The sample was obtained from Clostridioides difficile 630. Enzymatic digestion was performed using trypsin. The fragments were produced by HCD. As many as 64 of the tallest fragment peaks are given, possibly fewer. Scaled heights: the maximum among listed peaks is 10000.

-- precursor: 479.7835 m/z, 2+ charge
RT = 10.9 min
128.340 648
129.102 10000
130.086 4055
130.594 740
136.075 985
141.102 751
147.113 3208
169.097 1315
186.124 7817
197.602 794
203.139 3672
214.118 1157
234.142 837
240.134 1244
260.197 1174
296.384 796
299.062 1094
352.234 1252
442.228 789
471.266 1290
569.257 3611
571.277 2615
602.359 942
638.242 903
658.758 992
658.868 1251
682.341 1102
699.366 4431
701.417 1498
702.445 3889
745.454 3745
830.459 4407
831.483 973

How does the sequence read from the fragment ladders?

Precursor m/z 479.7835 at 2+ works out to 957.552 Da neutral mass.

In the y series, reading runs from the C-terminus and begins at water plus a proton (19.018):
y1 147.113: +128.095 = K
y2 260.197: +113.084 = L/I
y(n) 602.359: +342.162 = a gap that fits R + W (order open)
y(n) 701.417: +99.058 = V
y(n) 830.459: +129.042 = E
Between the last y ion and the whole peptide (MH+): 128.10 = K

What the steps support is KEV<gap 342.162>LK; they leave the rest open. L = Leu or Ile.

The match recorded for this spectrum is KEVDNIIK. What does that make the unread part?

The gap of 342.162 is DNI, calculated 342.154.
Total: 957.549 Da calculated, 957.552 Da from the precursor.

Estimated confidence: 99%
What each peak is: {"129.10": "y1-H2O", "130.09": "y1-NH3", "147.11": "y1", "240.13": "b2-H2O", "260.20": "y2", "442.23": "int. VDNI", "471.27": "prec-NH3^2", "569.26": "b5-NH3", "602.36": "y5", "682.34": "b6-NH3", "699.37": "b6", "701.42": "y6", "830.46": "y7"}